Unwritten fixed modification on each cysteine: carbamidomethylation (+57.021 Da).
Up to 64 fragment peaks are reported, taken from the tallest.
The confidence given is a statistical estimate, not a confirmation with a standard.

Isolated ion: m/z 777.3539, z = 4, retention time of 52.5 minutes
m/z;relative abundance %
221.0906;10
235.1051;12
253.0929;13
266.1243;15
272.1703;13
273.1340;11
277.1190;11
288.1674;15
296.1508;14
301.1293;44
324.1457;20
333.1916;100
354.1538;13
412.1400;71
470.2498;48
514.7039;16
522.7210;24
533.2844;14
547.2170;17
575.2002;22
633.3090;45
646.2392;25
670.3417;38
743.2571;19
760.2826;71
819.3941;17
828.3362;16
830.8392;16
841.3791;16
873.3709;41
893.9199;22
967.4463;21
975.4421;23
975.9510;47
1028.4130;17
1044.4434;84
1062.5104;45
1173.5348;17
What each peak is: 333.19 (y2), 470.25 (y3), 633.31 (y4), 819.39 (y5), 1062.51 (y8), 893.92 (y15^2), 975.44 (y16^2), 412.14 (b3), 575.20 (b4), 646.24 (b5), 760.28 (b6), 873.37 (b7), 1044.44 (b9), 522.72 (b9^2), 1173.53 (y9-17), 743.26 (b6-17), 221.09 (YG internal), 235.11 (YA internal), 253.09 (DH internal), 266.12 (HQ internal), 273.13 (HY-28 internal), 296.15 (HW-28 internal), 301.13 (HY internal), 324.15 (HW internal), 975.95 (y16^2 M+1)
Putative IDs:
  NCHYANLNGLYGSTVDHQGVSWYHWK [0.99]
Modifications: only the fixed ones | Matched intensity: 80% | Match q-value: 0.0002 | Observed mass: 3105.386 Da | Stretches of unproven order: N1-H3, N8-G9, G12-Q18, G19-S21, W25-K26

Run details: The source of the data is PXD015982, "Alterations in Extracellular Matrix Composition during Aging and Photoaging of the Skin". Species: Homo sapiens. Proteolysis: trypsin. The mass spectrometer was LTQ Orbitrap Velos.